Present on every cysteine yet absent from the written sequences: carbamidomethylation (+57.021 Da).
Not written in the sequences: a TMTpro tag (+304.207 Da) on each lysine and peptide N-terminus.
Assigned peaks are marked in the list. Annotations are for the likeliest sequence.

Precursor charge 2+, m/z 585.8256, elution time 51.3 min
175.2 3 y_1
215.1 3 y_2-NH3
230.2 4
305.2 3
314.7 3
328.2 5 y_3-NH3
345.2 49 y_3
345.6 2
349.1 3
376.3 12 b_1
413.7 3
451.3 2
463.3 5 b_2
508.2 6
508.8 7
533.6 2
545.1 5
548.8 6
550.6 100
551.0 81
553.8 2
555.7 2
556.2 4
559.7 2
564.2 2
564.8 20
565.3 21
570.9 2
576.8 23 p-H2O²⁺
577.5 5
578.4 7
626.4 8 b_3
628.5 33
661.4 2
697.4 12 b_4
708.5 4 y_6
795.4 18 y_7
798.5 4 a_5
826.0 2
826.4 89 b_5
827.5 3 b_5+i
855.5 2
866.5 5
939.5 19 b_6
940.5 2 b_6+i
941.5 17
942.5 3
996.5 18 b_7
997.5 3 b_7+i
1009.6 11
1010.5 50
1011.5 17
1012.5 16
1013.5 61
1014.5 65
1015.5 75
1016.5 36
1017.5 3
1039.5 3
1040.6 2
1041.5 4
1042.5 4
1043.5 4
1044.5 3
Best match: ASYAELGR (prob. 0.99)
Modified residues: only the fixed ones
Intensity explained: 28%
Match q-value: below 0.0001
Residues the ladder does not order: none

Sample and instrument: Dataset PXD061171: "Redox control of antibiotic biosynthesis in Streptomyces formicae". The sample comes from Streptomyces formicae. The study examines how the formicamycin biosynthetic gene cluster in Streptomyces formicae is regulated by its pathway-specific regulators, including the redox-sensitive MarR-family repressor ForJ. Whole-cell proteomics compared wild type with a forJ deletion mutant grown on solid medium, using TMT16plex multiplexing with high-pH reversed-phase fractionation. The sample: material: whole-cell biomass; medium: SFM agar; time: 5 days growth. Peptides were produced with trypsin as the protease. Fragmentation: CID; instrument: Orbitrap Eclipse. Fragment tolerance: 0.5 m/z.